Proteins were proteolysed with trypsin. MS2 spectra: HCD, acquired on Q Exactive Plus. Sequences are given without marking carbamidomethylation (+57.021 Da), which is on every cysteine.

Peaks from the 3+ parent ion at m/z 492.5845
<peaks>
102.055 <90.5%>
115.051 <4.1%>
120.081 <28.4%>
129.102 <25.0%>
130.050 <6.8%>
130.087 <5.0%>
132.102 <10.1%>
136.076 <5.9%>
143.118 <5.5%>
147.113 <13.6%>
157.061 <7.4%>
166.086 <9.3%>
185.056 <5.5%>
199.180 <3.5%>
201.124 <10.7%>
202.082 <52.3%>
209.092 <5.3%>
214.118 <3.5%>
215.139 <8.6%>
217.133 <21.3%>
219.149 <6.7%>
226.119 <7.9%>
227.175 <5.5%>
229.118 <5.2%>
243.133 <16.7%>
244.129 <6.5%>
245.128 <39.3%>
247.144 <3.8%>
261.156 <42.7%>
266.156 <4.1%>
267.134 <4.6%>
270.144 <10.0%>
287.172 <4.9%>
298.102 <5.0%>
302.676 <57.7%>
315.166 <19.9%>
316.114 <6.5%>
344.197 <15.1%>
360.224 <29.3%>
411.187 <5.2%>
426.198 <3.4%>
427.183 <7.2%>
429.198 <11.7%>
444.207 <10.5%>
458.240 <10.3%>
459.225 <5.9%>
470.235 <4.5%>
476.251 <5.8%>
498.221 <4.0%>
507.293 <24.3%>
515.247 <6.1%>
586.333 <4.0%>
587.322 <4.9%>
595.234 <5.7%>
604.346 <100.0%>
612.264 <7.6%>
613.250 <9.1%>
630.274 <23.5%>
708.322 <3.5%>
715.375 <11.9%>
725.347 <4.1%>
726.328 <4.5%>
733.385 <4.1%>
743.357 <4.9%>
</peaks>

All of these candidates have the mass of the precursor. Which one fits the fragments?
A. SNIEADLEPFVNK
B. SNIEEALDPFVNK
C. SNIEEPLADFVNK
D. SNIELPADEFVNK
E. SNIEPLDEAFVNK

The peptide is SNIEADLEPFVNK (A). b and y ion matches: 13 for A, 9 for B, 7 for C, 7 for D and 7 for E.

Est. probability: 99%
Annotation: y5 at 604.346, E immonium at 102.055, y5²⁺ at 302.676, b2 at 202.082, y2 at 261.156, int PF at 245.128, y3 at 360.224, F immonium at 120.081, y1-H2O at 129.102, y4 at 507.293, b6 at 630.274, int PF-CO at 217.133, b3 at 315.166, int IE at 243.133, int PFV at 344.197, y1 at 147.113, y6-H2O at 715.375, int IEAD at 429.198, int DL-CO at 201.124, b4 at 444.207, int PFVN at 458.240, b6-NH3 at 613.250, int IE-CO at 215.139, b6-H2O at 612.264, b4-NH3 at 427.183, int FV-CO at 219.149, y2-NH3 at 244.129, int EAD at 316.114, b5 at 515.247, b2-NH3 at 185.056, int DL at 229.118, int EAD-H2O at 298.102, y1-NH3 at 130.087, y5-NH3 at 587.322, a3 at 287.172, b7 at 743.357, b7-NH3 at 726.328, b7-H2O at 725.347, y6 at 733.385, b5-NH3 at 498.221, int FV at 247.144, int VN at 214.118, b4-H2O at 426.198